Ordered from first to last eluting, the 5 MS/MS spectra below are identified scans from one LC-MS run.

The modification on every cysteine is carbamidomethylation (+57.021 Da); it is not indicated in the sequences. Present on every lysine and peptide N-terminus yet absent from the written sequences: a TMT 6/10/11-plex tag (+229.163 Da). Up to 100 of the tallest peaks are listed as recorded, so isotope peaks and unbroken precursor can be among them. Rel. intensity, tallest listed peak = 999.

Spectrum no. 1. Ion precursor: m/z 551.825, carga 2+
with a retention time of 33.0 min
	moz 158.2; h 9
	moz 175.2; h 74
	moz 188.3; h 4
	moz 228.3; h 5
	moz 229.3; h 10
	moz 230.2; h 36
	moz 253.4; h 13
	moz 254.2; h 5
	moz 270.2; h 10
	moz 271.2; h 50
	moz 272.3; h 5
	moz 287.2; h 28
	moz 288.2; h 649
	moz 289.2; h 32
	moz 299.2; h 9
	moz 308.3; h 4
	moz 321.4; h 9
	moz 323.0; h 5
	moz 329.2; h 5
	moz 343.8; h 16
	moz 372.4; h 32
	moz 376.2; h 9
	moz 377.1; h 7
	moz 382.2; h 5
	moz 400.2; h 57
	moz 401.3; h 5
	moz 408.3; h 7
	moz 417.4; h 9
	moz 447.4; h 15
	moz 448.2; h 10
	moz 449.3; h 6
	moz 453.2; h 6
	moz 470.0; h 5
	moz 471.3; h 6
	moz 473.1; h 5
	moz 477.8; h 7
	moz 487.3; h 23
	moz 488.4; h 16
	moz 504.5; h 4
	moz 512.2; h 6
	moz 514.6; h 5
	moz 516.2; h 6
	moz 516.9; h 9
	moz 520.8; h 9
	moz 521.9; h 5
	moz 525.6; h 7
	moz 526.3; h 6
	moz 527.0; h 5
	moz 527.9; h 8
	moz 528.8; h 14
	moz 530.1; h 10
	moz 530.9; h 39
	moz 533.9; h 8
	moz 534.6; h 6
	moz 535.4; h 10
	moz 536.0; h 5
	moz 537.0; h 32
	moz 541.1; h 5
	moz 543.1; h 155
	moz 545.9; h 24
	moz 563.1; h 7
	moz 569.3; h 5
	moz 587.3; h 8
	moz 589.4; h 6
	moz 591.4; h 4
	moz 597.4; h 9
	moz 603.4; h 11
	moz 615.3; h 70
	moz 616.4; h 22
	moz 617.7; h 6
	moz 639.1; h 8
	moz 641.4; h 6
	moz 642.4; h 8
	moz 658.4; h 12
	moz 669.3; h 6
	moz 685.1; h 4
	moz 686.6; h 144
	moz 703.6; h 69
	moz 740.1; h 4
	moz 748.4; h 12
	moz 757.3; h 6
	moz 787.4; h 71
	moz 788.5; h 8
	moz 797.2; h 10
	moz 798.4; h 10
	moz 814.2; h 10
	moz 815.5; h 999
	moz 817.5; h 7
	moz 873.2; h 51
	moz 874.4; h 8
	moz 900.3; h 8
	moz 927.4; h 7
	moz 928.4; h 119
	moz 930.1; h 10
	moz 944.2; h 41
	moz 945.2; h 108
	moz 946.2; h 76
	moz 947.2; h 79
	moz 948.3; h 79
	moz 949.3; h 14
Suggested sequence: GISQAEIR
Conf.: 99%
Organism: Homo sapiens
Order not fixed by the main ion series: I2-S3
Assigned peaks: 175.2 [y1+]; 271.2 [y2-NH3+]; 287.2 [b1+]; 288.2 [y2+]; 372.4 [a2+]; 487.3 [b3+]; 543.1 [parent-H2O++]; 615.3 [b4+]; 686.6 [b5+]; 787.4 [a6+]; 815.5 [b6+]; 928.4 [b7+]

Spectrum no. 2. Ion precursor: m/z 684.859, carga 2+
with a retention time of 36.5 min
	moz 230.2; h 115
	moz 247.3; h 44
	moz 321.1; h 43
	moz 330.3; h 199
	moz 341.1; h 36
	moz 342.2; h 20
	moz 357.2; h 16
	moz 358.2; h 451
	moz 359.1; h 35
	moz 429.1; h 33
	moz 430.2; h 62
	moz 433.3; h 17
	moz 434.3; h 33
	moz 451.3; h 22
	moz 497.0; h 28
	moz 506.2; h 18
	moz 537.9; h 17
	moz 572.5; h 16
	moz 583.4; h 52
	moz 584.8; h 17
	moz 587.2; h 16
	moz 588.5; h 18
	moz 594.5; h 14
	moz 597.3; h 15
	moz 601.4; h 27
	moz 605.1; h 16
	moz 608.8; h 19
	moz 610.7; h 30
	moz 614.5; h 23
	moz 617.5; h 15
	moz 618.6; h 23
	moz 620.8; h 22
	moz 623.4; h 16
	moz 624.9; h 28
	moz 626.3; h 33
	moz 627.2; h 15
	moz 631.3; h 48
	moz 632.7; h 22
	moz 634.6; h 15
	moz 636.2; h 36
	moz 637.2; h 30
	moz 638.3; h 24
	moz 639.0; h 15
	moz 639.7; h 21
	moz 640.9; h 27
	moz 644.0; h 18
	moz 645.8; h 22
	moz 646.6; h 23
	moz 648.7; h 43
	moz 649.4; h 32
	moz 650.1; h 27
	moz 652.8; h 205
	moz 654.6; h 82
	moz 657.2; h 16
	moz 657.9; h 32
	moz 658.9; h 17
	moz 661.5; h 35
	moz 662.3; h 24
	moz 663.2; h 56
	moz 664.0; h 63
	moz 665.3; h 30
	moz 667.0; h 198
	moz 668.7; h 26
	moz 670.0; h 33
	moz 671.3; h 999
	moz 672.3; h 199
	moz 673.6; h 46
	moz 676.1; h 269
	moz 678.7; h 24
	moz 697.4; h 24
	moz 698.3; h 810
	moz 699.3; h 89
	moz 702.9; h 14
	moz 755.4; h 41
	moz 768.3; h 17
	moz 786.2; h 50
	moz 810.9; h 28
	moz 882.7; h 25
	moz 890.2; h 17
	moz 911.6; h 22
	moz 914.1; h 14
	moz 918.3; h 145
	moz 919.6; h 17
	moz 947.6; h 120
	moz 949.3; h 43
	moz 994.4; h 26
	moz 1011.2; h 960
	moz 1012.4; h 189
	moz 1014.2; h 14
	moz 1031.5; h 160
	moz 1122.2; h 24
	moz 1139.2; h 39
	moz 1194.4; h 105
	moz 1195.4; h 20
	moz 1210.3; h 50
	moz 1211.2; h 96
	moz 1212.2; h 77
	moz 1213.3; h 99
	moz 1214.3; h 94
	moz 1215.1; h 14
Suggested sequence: QPQDGYLYR
Conf.: 99%
Organism: Homo sapiens
Order not fixed by the main ion series: P2-Q3
Assigned peaks: 321.1 [y2-NH3+]; 330.3 [a1+]; 358.2 [b1+]; 359.1 [b1+ isotope]; 434.3 [y3-NH3+]; 451.3 [y3+]; 583.4 [b3+]; 671.3 [y5+]; 672.3 [y5+ isotope]; 676.1 [parent-H2O++]; 698.3 [b4+]; 699.3 [b4+ isotope]; 755.4 [b5+]; 786.2 [y6+]; 918.3 [b6+]; 994.4 [y8-NH3+]; 1011.2 [y8+]; 1012.4 [y8+ isotope]; 1031.5 [b7+]; 1194.4 [b8+]; 1195.4 [b8+ isotope]

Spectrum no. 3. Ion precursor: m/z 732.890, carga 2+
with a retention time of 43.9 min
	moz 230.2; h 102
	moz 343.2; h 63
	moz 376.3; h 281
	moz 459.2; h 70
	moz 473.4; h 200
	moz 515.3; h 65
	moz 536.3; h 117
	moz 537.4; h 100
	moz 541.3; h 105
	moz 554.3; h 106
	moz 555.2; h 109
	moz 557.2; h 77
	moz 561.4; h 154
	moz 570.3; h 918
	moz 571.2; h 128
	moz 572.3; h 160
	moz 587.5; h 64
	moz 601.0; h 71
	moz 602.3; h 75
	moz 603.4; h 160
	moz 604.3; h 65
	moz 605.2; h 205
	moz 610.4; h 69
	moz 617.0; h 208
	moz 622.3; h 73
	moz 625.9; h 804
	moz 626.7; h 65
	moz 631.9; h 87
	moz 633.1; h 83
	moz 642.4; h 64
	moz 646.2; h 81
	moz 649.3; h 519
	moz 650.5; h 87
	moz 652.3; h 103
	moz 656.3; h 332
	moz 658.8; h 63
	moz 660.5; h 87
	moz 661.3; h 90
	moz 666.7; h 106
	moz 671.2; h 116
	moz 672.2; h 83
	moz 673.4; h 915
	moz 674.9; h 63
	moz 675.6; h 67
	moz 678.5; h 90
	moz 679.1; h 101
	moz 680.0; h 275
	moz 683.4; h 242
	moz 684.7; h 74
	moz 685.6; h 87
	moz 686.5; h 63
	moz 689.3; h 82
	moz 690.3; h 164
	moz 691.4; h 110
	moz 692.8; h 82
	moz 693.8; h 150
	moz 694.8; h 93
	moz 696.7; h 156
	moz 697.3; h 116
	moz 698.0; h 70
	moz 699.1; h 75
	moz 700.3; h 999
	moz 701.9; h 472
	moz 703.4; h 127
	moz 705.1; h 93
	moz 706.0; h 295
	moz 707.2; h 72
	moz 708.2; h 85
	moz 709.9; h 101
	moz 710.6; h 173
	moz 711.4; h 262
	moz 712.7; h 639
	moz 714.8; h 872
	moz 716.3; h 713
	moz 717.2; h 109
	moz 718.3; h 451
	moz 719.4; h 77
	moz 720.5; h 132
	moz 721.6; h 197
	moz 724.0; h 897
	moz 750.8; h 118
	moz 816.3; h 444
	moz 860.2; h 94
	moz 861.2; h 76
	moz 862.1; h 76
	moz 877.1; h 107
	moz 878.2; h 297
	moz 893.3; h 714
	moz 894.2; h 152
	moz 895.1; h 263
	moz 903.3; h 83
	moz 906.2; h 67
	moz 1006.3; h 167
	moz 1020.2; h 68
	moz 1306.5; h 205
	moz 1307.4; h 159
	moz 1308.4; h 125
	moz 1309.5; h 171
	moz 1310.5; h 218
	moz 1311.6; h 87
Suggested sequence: NSSSGISGSQRR
Conf.: 90%
Organism: Homo sapiens
Order not fixed by the main ion series: G5-I6, G8-S9, Q10-R12
Assigned peaks: 459.2 [y3+]; 561.4 [y11++]; 587.5 [b4-H2O+]; 603.4 [y5+]; 604.3 [y5+ isotope]; 605.2 [b4+]; 690.3 [y6+]; 724.0 [parent-H2O++]

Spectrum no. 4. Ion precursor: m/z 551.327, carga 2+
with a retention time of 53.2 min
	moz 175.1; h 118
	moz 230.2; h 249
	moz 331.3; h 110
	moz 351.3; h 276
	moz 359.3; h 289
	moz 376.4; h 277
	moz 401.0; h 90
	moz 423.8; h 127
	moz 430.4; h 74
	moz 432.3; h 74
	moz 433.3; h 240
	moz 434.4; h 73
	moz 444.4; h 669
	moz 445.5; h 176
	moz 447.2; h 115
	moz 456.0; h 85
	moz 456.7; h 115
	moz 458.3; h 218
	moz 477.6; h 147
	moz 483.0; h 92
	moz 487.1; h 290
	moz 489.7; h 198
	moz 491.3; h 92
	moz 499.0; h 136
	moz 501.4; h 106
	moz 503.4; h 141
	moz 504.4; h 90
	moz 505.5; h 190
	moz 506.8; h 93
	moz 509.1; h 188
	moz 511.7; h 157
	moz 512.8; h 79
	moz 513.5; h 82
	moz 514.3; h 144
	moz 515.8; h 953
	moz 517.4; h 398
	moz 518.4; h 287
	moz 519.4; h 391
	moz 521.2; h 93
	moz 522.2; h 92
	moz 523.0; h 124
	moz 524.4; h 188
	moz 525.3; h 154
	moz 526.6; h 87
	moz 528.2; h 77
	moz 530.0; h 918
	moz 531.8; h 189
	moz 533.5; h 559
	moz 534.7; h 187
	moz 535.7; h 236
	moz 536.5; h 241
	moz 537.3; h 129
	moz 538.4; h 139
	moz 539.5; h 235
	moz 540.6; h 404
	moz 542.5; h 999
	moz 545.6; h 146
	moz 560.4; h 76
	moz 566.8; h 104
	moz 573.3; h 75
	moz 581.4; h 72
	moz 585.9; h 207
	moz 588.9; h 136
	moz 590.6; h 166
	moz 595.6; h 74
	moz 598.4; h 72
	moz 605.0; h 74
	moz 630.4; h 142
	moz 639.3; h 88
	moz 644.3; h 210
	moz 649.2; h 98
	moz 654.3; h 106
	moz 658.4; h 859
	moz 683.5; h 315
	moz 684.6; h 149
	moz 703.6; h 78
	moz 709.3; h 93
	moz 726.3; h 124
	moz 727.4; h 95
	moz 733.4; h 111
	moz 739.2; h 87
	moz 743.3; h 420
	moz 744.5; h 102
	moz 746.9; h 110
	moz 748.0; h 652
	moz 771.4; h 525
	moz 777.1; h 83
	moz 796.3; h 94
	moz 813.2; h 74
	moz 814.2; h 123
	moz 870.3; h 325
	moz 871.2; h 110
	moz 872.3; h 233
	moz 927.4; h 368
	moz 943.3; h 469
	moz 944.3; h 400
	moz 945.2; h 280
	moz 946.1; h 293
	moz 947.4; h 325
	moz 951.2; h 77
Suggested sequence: EVAELVGR
Conf.: 99%
Organism: Homo sapiens
Order not fixed by the main ion series: none
Assigned peaks: 175.1 [y1+]; 331.3 [y3+ or a1+]; 359.3 [b1+]; 430.4 [a2+]; 444.4 [y4+]; 445.5 [y4+ isotope]; 458.3 [b2+]; 501.4 [a3+]; 542.5 [parent-H2O++]; 573.3 [y5+]; 644.3 [y6+]; 658.4 [b4+]; 743.3 [y7+]; 744.5 [y7+ isotope]; 771.4 [b5+]; 870.3 [b6+]; 871.2 [b6+ isotope]; 927.4 [b7+]

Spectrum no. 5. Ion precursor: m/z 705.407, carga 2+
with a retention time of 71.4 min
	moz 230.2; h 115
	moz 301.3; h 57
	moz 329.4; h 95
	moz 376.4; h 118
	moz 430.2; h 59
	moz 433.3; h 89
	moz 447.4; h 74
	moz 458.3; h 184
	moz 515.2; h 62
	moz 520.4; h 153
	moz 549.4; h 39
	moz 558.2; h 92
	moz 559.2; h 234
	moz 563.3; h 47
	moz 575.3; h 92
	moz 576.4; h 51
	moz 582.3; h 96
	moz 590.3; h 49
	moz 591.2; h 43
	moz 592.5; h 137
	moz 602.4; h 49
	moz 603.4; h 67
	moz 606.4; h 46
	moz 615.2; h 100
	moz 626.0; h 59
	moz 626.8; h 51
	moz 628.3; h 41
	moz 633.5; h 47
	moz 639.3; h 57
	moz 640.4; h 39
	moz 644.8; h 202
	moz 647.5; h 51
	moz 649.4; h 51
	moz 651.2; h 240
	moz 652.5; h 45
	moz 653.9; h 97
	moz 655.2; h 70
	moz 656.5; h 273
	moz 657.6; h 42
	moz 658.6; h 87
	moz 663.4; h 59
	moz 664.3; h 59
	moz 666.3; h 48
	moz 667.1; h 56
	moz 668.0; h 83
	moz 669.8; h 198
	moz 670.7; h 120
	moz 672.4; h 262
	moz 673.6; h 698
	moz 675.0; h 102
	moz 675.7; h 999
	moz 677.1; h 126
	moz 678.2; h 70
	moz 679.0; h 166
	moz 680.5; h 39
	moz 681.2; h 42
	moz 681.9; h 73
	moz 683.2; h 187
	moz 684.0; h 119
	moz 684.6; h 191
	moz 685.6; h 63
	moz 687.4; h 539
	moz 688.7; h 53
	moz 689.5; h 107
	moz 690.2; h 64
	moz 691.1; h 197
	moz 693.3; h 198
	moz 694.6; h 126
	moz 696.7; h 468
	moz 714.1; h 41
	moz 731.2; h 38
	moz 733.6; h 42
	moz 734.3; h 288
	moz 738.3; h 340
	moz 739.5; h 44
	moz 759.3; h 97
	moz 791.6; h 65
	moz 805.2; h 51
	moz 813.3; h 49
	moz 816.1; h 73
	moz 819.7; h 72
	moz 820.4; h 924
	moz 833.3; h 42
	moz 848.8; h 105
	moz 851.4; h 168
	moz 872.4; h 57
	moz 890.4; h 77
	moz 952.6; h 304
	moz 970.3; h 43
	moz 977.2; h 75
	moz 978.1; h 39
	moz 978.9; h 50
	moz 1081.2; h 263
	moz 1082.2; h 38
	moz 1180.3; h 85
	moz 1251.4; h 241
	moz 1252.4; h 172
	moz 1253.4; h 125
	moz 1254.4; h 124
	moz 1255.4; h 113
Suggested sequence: VETLSMSGK
Conf.: 99%
Organism: Homo sapiens
Order not fixed by the main ion series: none
Assigned peaks: 301.3 [a1+]; 329.4 [b1+]; 376.4 [y1+]; 430.2 [a2+]; 433.3 [y2+]; 458.3 [b2+]; 520.4 [y3+]; 559.2 [b3+]; 651.2 [y4+]; 672.4 [b4+]; 696.7 [parent-H2O++]; 738.3 [y5+]; 739.5 [y5+ isotope]; 759.3 [b5+]; 851.4 [y6+]; 872.4 [b6-H2O+]; 890.4 [b6+]; 952.6 [y7+]

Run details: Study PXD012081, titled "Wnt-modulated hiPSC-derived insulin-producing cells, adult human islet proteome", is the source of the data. The sample comes from Homo sapiens. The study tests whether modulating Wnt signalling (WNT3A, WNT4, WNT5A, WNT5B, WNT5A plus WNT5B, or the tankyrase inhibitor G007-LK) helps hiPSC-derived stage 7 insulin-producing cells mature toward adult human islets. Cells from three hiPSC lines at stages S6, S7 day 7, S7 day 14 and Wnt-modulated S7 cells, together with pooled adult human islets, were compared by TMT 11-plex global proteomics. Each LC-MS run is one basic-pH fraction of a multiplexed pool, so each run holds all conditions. Conditions of this sample: run type: fraction series; material: hiPSC-derived pancreatic endocrine cells and adult pancreatic islets (mixed in TMT pool); extract: basic pH reversed-phase peptide fraction. The protease here was trypsin. Recorded with CID fragmentation (instrument: Orbitrap Fusion). Fragment m/z values are accurate only to about 0.5.